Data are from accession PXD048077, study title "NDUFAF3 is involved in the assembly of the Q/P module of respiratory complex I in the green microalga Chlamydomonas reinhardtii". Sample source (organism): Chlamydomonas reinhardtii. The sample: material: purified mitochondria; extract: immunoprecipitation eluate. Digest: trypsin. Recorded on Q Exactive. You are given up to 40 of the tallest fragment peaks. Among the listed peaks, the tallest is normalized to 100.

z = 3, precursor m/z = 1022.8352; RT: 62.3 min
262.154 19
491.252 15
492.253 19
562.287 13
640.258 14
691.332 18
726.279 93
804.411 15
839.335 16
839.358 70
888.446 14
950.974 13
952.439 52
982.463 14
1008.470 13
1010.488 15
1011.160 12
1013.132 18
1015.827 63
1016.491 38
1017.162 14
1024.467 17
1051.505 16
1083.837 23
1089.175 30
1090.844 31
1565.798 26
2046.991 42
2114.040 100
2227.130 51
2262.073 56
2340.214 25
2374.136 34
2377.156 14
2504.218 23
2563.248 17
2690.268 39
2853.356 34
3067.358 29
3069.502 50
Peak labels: 262.15: y2; 726.28: y6; 839.36: y7; 952.44: y8; 1051.51: y9; 2046.99: y18; 2262.07: y20; 2504.22: y22; 2690.27: y24; 2853.36: y25; 491.25: b4; 562.29: b5; 691.33: b6; 804.41: b7; 950.97: b17++; 2114.04: b19; 2227.13: b20; 2340.21: b21; 888.45: y8-CH4SO; 1565.80: b14-H2O; 1016.49: precursor-H2O+++
Peptide call: VLYDAEISQIHQSVTDTNVILSM(+15.99)DN(+0.98)SR isolated at M+1
ID confidence: high
Modifications: oxidation on M23 and deamidation on N25
Protein's organism: Homo sapiens
Neutral mass: 3065.484 Da (M+1 peak)
Stretches of unproven order: V1-L2, S8-Q9, I10-T17, S22-N25, S26-R27